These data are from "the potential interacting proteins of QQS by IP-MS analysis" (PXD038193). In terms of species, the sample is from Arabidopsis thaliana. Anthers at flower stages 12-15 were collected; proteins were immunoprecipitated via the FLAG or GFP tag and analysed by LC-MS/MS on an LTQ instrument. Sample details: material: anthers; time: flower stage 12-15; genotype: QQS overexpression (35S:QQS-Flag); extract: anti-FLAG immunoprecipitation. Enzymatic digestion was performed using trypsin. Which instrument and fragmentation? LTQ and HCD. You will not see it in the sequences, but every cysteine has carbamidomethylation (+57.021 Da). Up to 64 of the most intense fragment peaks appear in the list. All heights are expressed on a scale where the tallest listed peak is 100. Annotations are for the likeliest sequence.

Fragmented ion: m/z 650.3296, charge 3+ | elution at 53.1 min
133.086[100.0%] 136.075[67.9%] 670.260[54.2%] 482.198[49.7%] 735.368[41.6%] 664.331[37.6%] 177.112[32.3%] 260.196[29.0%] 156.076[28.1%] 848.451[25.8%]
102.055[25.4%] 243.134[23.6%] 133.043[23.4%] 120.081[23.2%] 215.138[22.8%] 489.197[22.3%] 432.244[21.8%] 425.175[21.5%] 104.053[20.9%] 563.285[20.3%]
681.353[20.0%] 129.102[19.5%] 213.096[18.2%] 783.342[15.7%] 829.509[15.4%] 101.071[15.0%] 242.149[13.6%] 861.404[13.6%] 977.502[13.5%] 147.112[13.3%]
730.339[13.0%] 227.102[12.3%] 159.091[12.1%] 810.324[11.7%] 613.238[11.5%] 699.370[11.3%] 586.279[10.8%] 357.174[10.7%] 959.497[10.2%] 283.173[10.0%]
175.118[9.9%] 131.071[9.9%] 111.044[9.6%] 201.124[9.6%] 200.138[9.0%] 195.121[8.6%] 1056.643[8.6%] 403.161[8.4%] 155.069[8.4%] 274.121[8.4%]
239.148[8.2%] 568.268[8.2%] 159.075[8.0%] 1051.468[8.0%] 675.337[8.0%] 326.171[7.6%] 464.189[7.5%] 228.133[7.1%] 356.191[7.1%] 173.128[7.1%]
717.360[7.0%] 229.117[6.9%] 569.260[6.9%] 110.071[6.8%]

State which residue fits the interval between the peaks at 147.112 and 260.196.
With a residue mass of 113.084, leucine or isoleucine (L/I) matches the gap of 113.084.

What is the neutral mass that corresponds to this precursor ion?
1947.967 Da; that is (m/z − 1.00728) times 3.

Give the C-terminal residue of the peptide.
Residue: lysine (K).

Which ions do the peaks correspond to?
147.112 y1 +K, 260.196 y2 +L, 432.244 y4 +GD, 563.285 y5 +M, 664.331 y6 +T, 735.368 y7 +A, 848.451 y8 +L, 977.502 y9 +E, 586.279 b5, 699.370 b6 +L, 129.102 y1-H2O, 717.360 y7-H2O, 326.171 b3-H2O, 568.268 b5-H2O, 569.260 b5-NH3, 681.353 b6-H2O, 102.055 a1, 356.191 internal-LQN, 403.161 internal-CLE, 101.071 Imm-Q, 104.053 Imm-M, 133.043 Imm-C(cam)

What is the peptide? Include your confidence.
ETLQNLCLELATMGDLK
Reliability: secure

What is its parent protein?
Coatomer subunit beta-1 (At4g31480, Q9SV21), residues 752 to 768; it is shared, with other genes numbering 1.

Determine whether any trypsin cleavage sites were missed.
No.

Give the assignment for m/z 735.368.
m/z 735.368 is due to y7, that is, the last 7 residues (ATMGDLK), charge 1+.